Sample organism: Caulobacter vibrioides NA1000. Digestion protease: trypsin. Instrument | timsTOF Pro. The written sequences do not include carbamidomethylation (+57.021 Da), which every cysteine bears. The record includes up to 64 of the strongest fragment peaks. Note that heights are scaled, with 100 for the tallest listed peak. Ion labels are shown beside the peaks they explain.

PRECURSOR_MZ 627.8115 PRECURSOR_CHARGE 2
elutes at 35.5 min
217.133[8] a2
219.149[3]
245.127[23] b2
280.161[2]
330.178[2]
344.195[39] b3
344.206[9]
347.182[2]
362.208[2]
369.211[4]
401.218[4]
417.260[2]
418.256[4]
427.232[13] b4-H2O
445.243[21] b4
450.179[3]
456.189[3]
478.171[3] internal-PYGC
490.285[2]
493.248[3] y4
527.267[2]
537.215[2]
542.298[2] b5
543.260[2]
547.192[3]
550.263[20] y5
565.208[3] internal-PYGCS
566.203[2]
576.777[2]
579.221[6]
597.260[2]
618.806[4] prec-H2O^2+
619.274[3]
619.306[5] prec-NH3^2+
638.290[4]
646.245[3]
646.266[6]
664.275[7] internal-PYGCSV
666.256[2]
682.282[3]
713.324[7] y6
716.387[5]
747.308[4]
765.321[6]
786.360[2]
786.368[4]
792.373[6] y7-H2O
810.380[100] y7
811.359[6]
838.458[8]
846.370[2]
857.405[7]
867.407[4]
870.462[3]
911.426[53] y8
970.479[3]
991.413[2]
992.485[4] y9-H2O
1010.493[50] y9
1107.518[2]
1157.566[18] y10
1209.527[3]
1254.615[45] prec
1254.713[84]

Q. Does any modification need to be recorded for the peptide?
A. No reportable modification.

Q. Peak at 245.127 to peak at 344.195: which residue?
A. Gap: 99.068 | Match: valine (V) | Residue mass: 99.068

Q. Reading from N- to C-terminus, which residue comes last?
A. Lysine, written K.

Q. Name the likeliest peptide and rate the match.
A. PFVTPYGCSVK, 0.99